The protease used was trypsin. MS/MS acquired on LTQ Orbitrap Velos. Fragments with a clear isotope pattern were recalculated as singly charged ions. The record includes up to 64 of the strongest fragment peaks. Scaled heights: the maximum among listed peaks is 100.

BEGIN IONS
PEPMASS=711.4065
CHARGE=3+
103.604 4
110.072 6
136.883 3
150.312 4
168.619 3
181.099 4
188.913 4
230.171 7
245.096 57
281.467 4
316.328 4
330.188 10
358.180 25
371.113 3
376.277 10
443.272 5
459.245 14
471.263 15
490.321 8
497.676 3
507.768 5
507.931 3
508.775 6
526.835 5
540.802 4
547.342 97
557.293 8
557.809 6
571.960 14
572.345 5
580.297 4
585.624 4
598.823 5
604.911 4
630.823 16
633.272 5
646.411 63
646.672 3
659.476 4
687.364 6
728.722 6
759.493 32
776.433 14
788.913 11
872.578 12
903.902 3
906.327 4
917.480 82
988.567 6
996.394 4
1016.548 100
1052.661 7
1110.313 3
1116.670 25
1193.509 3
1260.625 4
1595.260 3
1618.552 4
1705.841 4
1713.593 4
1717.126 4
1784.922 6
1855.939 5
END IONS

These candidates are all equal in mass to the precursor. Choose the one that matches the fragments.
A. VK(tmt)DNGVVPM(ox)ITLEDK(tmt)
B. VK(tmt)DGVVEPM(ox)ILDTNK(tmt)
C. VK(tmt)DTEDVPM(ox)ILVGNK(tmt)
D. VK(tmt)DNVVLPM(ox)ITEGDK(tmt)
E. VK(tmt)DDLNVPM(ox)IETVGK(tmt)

Pick C, VK(tmt)DTEDVPM(ox)ILVGNK(tmt). Per candidate, the matched b and y ions number 1 for A, 2 for B, 13 for C, 1 for D and 1 for E.

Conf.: high
Could also be: VK(tmt)DTEDVP(ox)MILVGNK(tmt)	very low
What each peak is (first sequence): 230.17 is cleaved tag; 245.10 is int(PM(ox)); 358.18 is int(PM(ox)I); 376.28 is y1; 459.25 is b6^2; 471.26 is int(PM(ox)IL); 490.32 is y2; 508.78 is b7^2; 547.34 is y3; 630.82 is b9^2; 646.41 is y4; 687.36 is b10^2; 759.49 is y5; 872.58 is y6; 917.48 is b6; 1016.55 is b7; 1116.67 is y8